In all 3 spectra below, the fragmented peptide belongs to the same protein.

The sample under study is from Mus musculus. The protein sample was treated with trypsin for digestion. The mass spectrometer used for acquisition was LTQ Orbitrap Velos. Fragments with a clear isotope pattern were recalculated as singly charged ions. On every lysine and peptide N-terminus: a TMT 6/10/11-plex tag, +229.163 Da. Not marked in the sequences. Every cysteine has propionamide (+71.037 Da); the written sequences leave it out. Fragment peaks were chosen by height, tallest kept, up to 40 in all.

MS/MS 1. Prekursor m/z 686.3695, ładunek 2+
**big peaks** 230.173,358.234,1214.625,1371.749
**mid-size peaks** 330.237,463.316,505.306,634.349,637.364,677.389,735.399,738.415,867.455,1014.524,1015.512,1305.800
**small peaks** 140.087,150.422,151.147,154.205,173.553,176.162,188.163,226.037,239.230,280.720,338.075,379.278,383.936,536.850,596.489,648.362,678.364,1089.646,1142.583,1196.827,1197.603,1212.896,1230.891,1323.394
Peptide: QFETCSK [99%]
Marked peaks: p = 1371.749, whole tag = 230.173, b(1) = 358.234, a(1) = 330.237, y(6) = 1014.524, y(4) = 738.415, y(2) = 463.316, b(3) = 634.349, y(3) = 637.364, y(5) = 867.455, b(4) = 735.399, b(2) = 505.306

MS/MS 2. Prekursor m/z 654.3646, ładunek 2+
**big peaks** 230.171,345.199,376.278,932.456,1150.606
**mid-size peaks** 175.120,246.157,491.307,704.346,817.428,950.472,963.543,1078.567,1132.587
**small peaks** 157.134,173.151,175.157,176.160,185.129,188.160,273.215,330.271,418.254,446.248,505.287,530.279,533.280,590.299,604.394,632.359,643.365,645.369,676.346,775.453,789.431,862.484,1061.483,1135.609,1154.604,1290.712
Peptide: DTSGNLDK [99%]
Marked peaks: whole tag = 230.171, y(1) = 376.278, b(7) = 932.456, b(1) = 345.199, y(7) = 963.543, b(5) = 704.346, y(2) = 491.307, b(6) = 817.428, y(6) = 862.484, a(6) = 789.431, b(2) = 446.248, y(5) = 775.453, p-H2O(2+) = 645.369, y(3) = 604.394, b(3) = 533.280, a(2) = 418.254, b(4) = 590.299, a(3) = 505.287, a(5) = 676.346

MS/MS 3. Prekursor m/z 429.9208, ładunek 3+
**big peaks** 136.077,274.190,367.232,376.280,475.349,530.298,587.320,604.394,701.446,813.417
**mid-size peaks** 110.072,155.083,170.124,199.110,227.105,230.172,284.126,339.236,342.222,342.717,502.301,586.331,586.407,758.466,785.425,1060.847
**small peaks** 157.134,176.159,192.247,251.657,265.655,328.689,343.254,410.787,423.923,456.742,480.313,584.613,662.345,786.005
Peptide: HYGPEVK [99%]
Marked peaks: b(3) = 587.320, b(1) = 367.232, y(1) = 376.280, y(2) = 475.349, y(3) = 604.394, Imm-Y = 136.077, y(4) = 701.446, b(5) = 813.417, b(2) = 530.298, whole tag = 230.172, y(4)-H2O(2+) = 342.222, internal PE = 227.105, a(5) = 785.425, internal GP = 155.083, Imm-H = 110.072, internal PE-CO = 199.110, internal GPE = 284.126, y(5) = 758.466, a(1) = 339.236, a(2) = 502.301, y(4)-NH3(2+) = 342.717, b(2)(2+) = 265.655, p-H2O(3+) = 423.923

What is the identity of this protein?
Dedicator of cytokinesis protein 9 (Dock9, Q8BIK4).